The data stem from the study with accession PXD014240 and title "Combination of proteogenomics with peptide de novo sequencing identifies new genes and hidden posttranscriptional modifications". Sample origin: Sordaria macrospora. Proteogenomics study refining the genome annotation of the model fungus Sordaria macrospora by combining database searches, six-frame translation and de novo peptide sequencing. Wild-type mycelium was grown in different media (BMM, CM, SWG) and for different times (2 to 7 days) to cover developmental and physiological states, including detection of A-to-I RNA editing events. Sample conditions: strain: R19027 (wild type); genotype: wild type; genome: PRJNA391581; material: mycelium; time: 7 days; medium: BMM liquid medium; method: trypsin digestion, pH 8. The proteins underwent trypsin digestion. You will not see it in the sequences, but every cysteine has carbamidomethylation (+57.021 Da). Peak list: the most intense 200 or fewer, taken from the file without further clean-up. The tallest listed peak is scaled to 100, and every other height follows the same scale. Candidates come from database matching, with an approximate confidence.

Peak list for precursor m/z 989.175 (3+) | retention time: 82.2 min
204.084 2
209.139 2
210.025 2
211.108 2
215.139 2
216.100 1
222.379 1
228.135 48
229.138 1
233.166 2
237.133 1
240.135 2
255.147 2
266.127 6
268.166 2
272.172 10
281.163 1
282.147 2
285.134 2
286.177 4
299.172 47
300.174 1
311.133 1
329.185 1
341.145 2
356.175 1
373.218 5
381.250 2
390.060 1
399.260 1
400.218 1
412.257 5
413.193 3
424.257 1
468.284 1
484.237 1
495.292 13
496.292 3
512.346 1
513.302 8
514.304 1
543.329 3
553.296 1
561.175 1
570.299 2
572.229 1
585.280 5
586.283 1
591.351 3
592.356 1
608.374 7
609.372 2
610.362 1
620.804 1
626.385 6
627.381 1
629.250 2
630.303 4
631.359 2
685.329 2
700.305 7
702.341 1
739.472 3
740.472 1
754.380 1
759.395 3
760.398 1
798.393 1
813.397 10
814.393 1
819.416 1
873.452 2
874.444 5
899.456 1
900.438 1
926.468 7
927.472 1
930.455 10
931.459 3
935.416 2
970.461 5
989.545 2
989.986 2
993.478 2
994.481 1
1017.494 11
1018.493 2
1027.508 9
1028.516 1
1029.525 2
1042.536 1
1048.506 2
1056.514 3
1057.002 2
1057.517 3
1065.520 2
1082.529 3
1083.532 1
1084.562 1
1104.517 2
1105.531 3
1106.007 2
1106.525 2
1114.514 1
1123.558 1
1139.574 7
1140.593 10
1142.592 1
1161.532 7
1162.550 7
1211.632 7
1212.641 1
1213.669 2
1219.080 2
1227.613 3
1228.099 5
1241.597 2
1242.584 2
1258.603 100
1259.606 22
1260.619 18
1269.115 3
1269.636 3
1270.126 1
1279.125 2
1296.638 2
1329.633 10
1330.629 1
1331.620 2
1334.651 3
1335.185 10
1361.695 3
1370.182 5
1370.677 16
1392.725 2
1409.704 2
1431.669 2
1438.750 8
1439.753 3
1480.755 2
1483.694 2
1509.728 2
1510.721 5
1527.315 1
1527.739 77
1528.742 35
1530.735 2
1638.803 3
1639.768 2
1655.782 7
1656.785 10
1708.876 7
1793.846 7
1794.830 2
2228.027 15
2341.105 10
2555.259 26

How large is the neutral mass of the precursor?
2964.503 Da, obtained as 3 × (m/z − 1.00728).

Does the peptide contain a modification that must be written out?
No modification to report.

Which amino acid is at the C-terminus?
Residue: arginine (R).

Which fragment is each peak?
y2 +PR 272.172; y3 +T 373.218; y5 +GL 543.329; y7 +ES 759.395; y8 +N 873.452; y9 +G 930.455; y10 +S 1017.494; y11 +S 1104.517; y12 +G 1161.532; y13 +P 1258.603; y14 +A 1329.633; y16 +PT 1527.739; y17 +Q 1655.782; y19²⁺ +FH 970.461; y21²⁺ +TA 1056.514; b2 +NI 228.135; b3 +A 299.172; b4 +L 412.257; b5 +T 513.302; b6 +L 626.385; b7 +L 739.472; b13 1438.750; y2-NH3 255.147; y4-H2O 468.284; y13-NH3 1241.597; y13-H2O²⁺ 620.804; y16-H2O 1509.728; y16-NH3 1510.721; y17-NH3 1638.803; y25-NH3²⁺ 1269.115; b2-NH3 211.108; b3-H2O 281.163; b3-NH3 282.147; b5-H2O 495.292; b6-H2O 608.374; internal-LT 215.139; internal-ALT-H2O 268.166; internal-FH 285.134; internal-ALT 286.177; internal-IALT 399.260; internal-FHQ 413.193; b2+i 229.138; b3+i 300.174; b5-H2O+i 496.292; b5+i 514.304; b6-H2O+i 609.372; b7+i 740.472; y7+i 760.398; y9+i 931.459; y10+i 1018.493; y13+i 1259.606; y13+2i 1260.619; y14+i 1330.629; b13+i 1439.753; y16+i 1528.742; y17+i 1656.785

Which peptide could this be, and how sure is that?
NIALTLLDTAFHQPTAPGSSGNESGLTPR (prob. 0.99)

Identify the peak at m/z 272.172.
The ion y2 accounts for m/z 272.172: the last 2 residues (PR), charge 1+.